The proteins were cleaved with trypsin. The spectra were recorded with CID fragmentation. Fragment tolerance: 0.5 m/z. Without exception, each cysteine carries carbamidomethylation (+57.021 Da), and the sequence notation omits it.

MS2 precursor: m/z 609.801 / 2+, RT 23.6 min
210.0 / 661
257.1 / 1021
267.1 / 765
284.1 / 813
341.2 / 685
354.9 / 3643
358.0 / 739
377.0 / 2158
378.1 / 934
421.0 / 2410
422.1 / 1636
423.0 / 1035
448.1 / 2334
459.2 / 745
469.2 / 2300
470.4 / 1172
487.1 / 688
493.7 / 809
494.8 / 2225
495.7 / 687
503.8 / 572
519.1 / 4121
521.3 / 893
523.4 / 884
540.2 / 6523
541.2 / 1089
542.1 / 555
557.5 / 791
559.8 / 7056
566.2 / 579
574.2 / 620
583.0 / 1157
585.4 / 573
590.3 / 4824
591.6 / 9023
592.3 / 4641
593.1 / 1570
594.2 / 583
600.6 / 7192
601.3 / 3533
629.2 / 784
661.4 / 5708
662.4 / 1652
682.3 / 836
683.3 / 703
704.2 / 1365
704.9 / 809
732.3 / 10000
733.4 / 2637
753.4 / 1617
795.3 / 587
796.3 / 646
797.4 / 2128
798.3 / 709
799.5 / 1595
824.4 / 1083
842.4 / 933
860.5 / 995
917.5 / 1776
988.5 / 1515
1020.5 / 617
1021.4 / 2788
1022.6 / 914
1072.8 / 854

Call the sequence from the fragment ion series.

The precursor has m/z 609.801 and charge 2+, which gives a neutral mass of 1217.587 Da.

Stepping through the y ions from the C-terminus, beginning from water plus a proton (19.018):
y(n) 377.0: +358.0 = a gap, left open
y(n) 448.1: +71.1 = A
y(n) 519.1: +71.0 = A
y(n) 590.3: +71.2 = A
y(n) 661.4: +71.1 = A
y(n) 732.3: +70.9 = A
y(n) 860.5: +128.2 = K/Q
y(n) 917.5: +57.0 = G
y(n) 988.5: +71.0 = A
From the last y ion up to MH+: 230.1 = possibly D + D, or E + T, or M + V (order not shown)

b-ion series, N-terminus onward, starting at 1.007 (a proton):
b(n) 487.1: +486.1 = a gap, left open
b(n) 629.2: +142.1 = maybe A + A
b(n) 842.4: +213.2 = possibly G + R, or N + V (order not shown)
(MH+ - H2O) less the final b ion: 358.2 = a gap, left open

These steps get as far as [230.1 Da]AG(K/Q)AAAAA[358.0 Da], leaving the gaps open.

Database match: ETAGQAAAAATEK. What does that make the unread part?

The gap of 230.1 is ET, calculated 230.090.
The gap of 358.0 is TEK, calculated 358.185.
Whole peptide: calculated 1217.589 Da, measured 1217.587.

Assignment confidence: 0.99
Ions assigned:
b3-H2O	284.1
b4-H2O	341.2
y3	377.0
y4	448.1
b5-H2O	469.2
b5	487.1
y11++	494.8
y5	519.1
b6-H2O	540.2
y6	590.3
precursor-H2O++	600.6
b7	629.2
y7	661.4
y7 13C	662.4
b8-H2O	682.3
y8	732.3
y8 13C	733.4
b9-H2O	753.4
b10-H2O	824.4
b10	842.4
y9	860.5
y10	917.5
y11	988.5